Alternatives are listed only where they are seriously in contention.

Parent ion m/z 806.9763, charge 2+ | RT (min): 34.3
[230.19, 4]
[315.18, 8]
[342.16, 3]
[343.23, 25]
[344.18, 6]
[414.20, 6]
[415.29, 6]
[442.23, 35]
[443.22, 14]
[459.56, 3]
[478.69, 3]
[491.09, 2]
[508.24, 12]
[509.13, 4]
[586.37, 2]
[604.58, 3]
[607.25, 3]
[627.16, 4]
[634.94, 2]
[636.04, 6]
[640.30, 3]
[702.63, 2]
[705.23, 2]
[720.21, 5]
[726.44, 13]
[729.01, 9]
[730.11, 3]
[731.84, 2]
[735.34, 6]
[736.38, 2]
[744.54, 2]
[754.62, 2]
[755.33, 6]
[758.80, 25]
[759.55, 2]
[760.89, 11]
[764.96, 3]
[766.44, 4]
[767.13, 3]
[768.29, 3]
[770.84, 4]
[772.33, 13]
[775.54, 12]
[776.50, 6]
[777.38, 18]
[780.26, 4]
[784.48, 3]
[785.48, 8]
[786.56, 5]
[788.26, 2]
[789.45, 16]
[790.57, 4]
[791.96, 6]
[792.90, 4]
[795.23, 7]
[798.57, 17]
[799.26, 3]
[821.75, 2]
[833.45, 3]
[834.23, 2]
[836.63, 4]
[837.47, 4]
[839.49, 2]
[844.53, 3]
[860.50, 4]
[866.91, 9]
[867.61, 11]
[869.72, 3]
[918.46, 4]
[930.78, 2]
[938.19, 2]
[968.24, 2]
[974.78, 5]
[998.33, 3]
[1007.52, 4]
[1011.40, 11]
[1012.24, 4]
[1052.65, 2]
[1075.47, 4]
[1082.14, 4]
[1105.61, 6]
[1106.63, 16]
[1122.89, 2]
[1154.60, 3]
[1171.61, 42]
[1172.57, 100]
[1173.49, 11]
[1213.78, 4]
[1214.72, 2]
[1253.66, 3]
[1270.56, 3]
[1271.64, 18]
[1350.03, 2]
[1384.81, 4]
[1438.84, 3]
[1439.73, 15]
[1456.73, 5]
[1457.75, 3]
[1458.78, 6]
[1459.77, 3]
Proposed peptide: [TMT6plex]-LVPTHTQVPVHR
Estimated confidence: confident, 99%
Mods: a TMT 6/10/11-plex tag on the N-terminus
Molecular formula: C70[13C]4H122N21[15N]O18
Theoretical neutral mass: 1611.9412 Da
Mass error: -2.0 ppm
Explained intensity: 27%
Bond coverage: 8 of 11
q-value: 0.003
Taxon: Homo sapiens
Annotated peaks: 508.24 (y4); 607.25 (y5); 735.34 (y6); 1171.61 (y10); 1270.56 (y11); 343.23 (b1); 442.23 (b2); 640.30 (b4); 777.38 (b5); 1105.61 (b8); 1438.84 (b11); 1154.60 (y10-17); 1253.66 (y11-17); 860.50 (b6-18); 315.18 (a1); 414.20 (a2); 443.22 (b2+i); 509.13 (y4+i); 736.38 (y6+i)

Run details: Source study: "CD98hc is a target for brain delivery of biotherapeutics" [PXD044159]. Sample source (organism): Homo sapiens. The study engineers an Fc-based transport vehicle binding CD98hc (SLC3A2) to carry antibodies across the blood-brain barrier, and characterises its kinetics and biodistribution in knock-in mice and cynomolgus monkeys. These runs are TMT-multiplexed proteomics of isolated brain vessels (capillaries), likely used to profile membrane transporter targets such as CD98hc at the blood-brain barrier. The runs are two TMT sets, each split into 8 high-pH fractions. Protein cleavage by trypsin. MS instrument: Orbitrap Fusion | fragmentation: CID. Fragments were measured at unit resolution, so match them within 0.5 m/z.